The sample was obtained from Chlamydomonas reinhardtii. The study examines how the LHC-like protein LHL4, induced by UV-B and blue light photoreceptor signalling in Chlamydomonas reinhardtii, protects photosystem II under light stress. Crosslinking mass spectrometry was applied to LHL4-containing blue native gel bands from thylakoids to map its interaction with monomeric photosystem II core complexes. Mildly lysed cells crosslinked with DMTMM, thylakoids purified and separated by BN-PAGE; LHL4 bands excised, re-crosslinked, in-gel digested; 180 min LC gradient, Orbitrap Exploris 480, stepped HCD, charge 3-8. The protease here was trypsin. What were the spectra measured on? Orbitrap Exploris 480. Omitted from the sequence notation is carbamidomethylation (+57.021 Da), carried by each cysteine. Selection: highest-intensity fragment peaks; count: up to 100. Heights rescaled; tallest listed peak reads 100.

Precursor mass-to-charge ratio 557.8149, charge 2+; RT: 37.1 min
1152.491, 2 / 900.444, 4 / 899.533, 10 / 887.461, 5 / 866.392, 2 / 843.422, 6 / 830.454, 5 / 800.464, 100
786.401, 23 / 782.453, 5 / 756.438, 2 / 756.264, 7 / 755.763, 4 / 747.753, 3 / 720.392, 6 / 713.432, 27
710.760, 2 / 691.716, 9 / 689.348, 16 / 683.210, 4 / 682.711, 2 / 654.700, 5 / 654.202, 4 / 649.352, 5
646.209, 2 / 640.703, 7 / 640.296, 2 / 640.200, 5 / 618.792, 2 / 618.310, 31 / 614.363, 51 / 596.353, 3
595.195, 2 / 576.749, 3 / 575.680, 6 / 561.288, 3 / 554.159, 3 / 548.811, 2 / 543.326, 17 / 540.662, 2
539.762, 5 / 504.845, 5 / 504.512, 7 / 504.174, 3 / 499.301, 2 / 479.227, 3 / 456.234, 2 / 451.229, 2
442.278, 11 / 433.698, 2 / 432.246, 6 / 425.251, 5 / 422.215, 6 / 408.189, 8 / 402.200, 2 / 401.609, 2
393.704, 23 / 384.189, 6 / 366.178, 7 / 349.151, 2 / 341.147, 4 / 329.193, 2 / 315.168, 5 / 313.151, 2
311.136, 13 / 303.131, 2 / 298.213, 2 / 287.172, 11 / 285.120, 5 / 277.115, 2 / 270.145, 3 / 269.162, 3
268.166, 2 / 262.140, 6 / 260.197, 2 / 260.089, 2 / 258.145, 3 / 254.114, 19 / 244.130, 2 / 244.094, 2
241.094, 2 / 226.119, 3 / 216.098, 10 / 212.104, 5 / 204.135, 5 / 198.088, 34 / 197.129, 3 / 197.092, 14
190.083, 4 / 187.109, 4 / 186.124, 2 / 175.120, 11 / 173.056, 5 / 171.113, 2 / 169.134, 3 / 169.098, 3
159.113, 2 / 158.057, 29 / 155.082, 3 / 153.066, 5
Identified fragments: 175.120 (y1), 198.088 (b3-H2O), 216.098 (b3), 258.145 (SAV internal), 268.166 (PVA internal), 270.145 (ATP internal), 287.172 (a4), 315.168 (b4), 384.189 (b5-H2O), 402.200 (b5), 425.251 (y4-NH3), 442.278 (y4), 543.326 (y5), 548.811 (precursor-H2O^2+), 596.353 (y6-H2O), 614.363 (y6), 713.432 (y7), 782.453 (y8-H2O), 800.464 (y8), 899.533 (y9)
Top hit: GSAVSVATPVAR
Confidence: confident
Precursor mass error: +0.9 ppm
Matched intensity: 42%
Cleavages seen: 7 of 11
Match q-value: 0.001
Measured neutral mass: 1113.615 Da
Cleavage: one end was not made by the enzyme
Residues the ladder does not order: G1-A3, P9-A11